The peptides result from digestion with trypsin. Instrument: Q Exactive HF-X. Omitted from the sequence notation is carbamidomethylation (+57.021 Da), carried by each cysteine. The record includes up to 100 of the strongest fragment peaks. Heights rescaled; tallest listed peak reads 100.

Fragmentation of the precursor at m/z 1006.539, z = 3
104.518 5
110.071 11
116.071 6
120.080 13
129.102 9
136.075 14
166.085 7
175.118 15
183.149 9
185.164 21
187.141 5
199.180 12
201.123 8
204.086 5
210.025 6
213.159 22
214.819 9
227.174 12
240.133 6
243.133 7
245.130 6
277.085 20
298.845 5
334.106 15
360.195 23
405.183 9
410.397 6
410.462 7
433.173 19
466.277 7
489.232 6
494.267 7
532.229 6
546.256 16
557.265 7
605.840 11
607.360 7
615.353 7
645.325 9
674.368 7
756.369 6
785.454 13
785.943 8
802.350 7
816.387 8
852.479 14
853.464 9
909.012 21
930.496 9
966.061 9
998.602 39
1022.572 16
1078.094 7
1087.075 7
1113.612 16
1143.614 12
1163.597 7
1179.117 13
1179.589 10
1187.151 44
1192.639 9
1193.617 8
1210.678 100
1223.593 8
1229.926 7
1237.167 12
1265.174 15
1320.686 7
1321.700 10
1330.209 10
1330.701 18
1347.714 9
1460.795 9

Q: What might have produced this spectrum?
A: IVM[Oxidation]EGVSNQNILGSVLHPN[Deamidated]GNIAELLLR 95%

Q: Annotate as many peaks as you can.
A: 175.12: y1, 998.60: y9, 1113.61: y10, 1210.68: y11, 605.84: y11(2+), 1347.71: y12, 674.37: y12(2+), 1460.80: y13, 852.48: y16(2+), 909.01: y17(2+), 1022.57: y19(2+), 1143.61: y21(2+), 1187.15: y22(2+), 1265.17: y24(2+), 213.16: b2, 360.20: b3, 489.23: b4, 546.26: b5, 645.33: b6, 1192.64: y11-H2O, 1330.70: y12-NH3, 1078.09: y20-NH3(2+), 1320.69: y25-H2O(2+), 1179.12: b23-H2O(2+), 1179.59: b23-NH3(2+), 185.16: a2, 199.18: int. IL-CO, 227.17: int. IL, 243.13: int. EL, 277.09: int. M[Oxidation]E, 334.11: int. M[Oxidation]EG, 433.17: int. VM[Oxidation]EG, 110.07: H immonium

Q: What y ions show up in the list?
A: y1, y9, y10, y11, y12, y13, y16, y17, y19, y21, y22 and y24.

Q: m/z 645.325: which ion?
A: The ion b6 gives the peak at m/z 645.325; it corresponds to the first 6 residues (IVMEGV), charge 1+.